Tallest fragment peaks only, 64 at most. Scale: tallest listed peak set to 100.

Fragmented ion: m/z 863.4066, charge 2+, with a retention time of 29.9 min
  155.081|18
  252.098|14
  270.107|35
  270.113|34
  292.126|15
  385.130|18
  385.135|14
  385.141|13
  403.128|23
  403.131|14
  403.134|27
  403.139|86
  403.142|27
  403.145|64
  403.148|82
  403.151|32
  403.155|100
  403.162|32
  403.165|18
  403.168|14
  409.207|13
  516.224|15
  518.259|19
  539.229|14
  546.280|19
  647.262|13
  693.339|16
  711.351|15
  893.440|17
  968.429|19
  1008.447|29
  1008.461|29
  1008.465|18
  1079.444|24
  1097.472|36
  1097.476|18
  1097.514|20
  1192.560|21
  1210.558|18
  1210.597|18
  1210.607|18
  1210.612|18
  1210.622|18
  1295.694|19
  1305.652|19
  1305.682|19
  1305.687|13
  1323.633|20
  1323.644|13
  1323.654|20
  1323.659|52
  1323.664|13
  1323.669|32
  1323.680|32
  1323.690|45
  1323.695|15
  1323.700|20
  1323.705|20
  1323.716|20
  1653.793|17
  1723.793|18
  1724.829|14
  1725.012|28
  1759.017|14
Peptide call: EPTVHFAEDALLPGDD
Match confidence: 0.90
Chemical formula: C76H112N18O28
Mass error: +5.4 ppm
Explained intensity: 24%
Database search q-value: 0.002
Species: Homo sapiens
Neutral mass: 1724.799 Da
Residues the ladder does not order: E1-F6, A7-A10, P13-D16
Marked peaks: 270.107: PGD internal | 385.135: y4-H2O+ | 403.145: y4+ | 409.207: b4-H2O+ | 516.224: y5+ | 546.280: b5-H2O+ | 693.339: b6-H2O+ | 711.351: b6+ | 893.440: b8-H2O+ | 1008.447: b9-H2O+ | 1079.444: b10-H2O+ | 1097.476: b10+ | 1192.560: b11-H2O+ | 1210.558: b11+ | 1305.652: b12-H2O+ | 1323.659: b12+

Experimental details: This sample is of Homo sapiens origin. These peptides were analyzed without prior protease digestion. Acquisition instrument: TripleTOF 5600.